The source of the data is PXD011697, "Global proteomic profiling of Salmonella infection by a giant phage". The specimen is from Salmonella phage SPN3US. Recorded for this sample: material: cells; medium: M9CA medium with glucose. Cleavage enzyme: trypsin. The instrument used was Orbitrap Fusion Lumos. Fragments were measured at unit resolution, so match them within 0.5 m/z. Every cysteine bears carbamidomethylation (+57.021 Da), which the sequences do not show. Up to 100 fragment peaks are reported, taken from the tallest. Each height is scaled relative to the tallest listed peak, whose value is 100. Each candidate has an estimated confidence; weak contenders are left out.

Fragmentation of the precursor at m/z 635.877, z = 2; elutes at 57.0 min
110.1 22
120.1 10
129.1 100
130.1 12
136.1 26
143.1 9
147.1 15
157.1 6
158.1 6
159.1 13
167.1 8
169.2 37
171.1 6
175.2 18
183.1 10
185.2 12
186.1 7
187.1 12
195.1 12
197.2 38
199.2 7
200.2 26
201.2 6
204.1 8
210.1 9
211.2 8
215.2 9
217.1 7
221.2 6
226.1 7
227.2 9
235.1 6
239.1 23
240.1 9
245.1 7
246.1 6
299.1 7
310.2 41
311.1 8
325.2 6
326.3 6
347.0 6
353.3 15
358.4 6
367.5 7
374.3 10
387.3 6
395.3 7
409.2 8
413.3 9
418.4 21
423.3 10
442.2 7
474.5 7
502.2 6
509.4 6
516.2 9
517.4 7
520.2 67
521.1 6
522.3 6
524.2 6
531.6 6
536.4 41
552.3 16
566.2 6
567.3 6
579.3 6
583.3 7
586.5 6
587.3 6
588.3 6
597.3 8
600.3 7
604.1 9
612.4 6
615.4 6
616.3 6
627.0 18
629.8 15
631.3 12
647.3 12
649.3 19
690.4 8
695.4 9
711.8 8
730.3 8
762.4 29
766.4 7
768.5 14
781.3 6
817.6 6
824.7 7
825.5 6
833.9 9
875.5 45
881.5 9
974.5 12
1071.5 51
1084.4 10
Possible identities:
* AKPVLLEPIM[Dioxidation]K (90%)
PTMs: dioxidation on M10 | Measured neutral mass: 1269.739 Da
Peaks accounted for: 147.1 y1 +K; 310.2 y2 +M[Dioxidation]; 423.3 y3 +I; 520.2 y4 +P; 649.3 y5 +E; 325.2 y5++; 762.4 y6 +L; 875.5 y7 +L; 974.5 y8 +V; 1071.5 y9 +P; 536.4 y9++; 600.3 y10++ +K; 200.2 b2 +AK; 509.4 b5 +PVL; 129.1 y1-H2O; 502.2 y4-H2O; 631.3 y5-H2O; 183.1 b2-NH3; 627.0 prec-H2O++; 521.1 y4 M+1